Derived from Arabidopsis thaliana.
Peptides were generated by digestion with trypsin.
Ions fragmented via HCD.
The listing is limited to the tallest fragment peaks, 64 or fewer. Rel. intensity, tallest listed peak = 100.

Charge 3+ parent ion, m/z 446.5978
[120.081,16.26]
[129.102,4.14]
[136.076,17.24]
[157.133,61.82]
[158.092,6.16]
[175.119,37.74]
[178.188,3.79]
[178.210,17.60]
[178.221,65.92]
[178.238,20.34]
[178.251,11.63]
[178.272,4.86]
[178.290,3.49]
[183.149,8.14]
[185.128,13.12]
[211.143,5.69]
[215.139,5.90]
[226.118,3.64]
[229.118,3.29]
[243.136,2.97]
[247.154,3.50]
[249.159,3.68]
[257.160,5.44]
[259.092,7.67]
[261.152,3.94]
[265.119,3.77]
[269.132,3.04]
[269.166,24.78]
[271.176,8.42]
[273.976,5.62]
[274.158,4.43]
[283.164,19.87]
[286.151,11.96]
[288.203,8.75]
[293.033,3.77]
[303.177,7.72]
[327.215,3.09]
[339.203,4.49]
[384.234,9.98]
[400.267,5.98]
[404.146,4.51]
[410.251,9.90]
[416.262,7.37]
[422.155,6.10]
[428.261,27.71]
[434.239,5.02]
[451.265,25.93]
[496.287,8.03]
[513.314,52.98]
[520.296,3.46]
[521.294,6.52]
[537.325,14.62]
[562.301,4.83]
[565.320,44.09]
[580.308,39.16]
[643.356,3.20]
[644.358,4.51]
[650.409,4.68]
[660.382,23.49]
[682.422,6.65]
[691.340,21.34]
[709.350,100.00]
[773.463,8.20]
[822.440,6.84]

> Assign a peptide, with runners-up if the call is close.
#1 RGITHLFPIQR	99%

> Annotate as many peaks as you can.
175.119: y1 +R; 303.177: y2 +Q; 416.262: y3 +I; 513.314: y4 +P; 257.160: y4(2+); 660.382: y5 +F; 773.463: y6 +L; 327.215: b3 +RGI; 428.261: b4 +T; 565.320: b5 +H; 283.164: b5(2+); 158.092: y1-NH3; 286.151: y2-NH3; 496.287: y4-NH3; 643.356: y5-NH3; 410.251: b4-H2O; 274.158: b5-H2O(2+); 400.267: a4; 537.325: a5; 339.203: int(PIQ); 120.081: Imm-F

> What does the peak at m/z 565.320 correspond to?
m/z 565.320 is identified as b5, representing the first 5 residues (RGITH), charge 1+.